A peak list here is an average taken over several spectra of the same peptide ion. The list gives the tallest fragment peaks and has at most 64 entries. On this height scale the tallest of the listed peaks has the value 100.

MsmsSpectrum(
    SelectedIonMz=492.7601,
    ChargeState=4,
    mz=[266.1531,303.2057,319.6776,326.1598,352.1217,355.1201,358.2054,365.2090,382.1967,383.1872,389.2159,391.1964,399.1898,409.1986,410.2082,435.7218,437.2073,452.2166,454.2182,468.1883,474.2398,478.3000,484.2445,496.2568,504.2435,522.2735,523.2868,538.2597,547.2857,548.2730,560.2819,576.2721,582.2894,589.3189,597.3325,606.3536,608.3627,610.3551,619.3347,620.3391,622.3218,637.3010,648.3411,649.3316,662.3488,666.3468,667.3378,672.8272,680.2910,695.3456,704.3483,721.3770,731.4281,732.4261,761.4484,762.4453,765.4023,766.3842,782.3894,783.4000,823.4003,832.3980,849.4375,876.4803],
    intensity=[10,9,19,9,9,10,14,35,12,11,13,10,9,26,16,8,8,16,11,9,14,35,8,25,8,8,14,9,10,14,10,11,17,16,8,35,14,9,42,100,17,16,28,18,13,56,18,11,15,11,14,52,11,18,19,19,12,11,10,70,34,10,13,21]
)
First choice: KHEGITPLDQQDQLFAK, probability 99%
Theoretical neutral mass: 1967.0112 Da; Bond coverage: 11 of 16
Peaks accounted for:
- 365.2090: y3
- 478.3000: y4
- 606.3536: y5
- 721.3770: y6
- 849.4375: y7
- 266.1531: b2
- 452.2166: b4
- 666.3468: b6
- 382.1967: b7^2
- 876.4803: b8
- 496.2568: b9^2
- 560.2819: b10^2
- 589.3189: y5-NH3
- 704.3483: y6-NH3
- 832.3980: y7-NH3
- 538.2597: y9-NH3^2
- 547.2857: b5-H2O
- 548.2730: b5-NH3
- 648.3411: b6-H2O
- 649.3316: b6-NH3
- 672.8272: b12-H2O^2
- 389.2159: int QLF
- 437.2073: int HEGI
- 454.2182: int PLDQ
- 504.2435: int DQLF

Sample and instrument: The sample was sourced from Zea mays. The fragments were produced by CID.